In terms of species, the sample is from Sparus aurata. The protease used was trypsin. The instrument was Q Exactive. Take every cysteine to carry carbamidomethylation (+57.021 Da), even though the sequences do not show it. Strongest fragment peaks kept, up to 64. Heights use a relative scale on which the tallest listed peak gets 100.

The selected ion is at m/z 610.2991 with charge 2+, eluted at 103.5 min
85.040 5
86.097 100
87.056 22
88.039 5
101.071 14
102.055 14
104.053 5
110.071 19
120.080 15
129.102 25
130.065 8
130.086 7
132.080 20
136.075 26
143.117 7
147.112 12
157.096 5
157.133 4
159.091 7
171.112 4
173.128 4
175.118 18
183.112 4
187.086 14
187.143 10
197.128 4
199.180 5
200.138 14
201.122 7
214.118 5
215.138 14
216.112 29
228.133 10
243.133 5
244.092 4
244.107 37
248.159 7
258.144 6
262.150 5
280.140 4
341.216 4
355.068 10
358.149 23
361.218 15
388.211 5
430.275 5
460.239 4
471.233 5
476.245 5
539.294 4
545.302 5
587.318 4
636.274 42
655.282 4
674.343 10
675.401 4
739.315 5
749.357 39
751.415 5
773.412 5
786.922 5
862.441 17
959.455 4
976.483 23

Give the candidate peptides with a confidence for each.
#1 GWNLICDVSR 0.99

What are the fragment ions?
86.10 [immonium L/I], 636.27 [y5], 749.36 [y6], 244.11 [b2], 216.11 [a2], 358.15 [b3], 976.48 [y8], 87.06 [immonium N], 175.12 [y1], 862.44 [y7], 361.22 [y3], 200.14 [internal NL-CO], 228.13 [internal NL], 159.09 [immonium W], 476.25 [y4], 471.23 [b4], 88.04 [immonium D], 262.15 [y2], 341.22 [internal NLI], 959.46 [y8-NH3]
Probably co-isolated: GVGIISEGNETVEDIAAR (3+), giving 157.10 [b2], 214.12 [b3], 430.28 [y4], 545.30 [y5], 674.34 [y6], 773.41 [y7]